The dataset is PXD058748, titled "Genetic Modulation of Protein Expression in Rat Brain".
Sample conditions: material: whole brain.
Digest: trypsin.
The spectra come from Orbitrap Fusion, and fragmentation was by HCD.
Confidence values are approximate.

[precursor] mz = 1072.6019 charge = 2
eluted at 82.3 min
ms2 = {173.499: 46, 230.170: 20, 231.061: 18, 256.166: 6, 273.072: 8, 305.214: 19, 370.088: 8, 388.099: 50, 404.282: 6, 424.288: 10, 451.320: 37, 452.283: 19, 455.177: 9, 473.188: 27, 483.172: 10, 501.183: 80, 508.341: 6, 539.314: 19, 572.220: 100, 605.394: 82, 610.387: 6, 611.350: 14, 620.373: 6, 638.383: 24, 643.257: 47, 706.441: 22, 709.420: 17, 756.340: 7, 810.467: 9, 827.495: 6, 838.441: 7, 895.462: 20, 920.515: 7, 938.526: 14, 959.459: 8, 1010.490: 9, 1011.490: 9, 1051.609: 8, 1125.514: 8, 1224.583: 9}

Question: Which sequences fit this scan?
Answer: (+304.21)-FSVATQIC(+57.02)NITPGK(+304.21)
P(correct): 99%
Other candidates: n/a

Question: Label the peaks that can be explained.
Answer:
451.320  y1
508.341  y2
605.394  y3
706.441  y4
452.283  b1
539.314  b2
638.383  b3
709.420  b4
810.467  b5
938.526  b6
1051.609  b7
620.373  b3-H2O
920.515  b6-H2O
424.288  a1
610.387  a3
305.214  tag ion

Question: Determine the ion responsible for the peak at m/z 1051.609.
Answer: At m/z 1051.609 the ion is b7, which denotes the first 7 residues (FSVATQI), charge 1+.

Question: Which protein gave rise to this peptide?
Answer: T-kininogen 1 (Map1, P01048), residues 118 to 131; number of other genes with the same peptide: 4.

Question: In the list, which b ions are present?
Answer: b1, b2, b3, b4, b5, b6 and b7.

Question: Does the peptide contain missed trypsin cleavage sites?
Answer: None.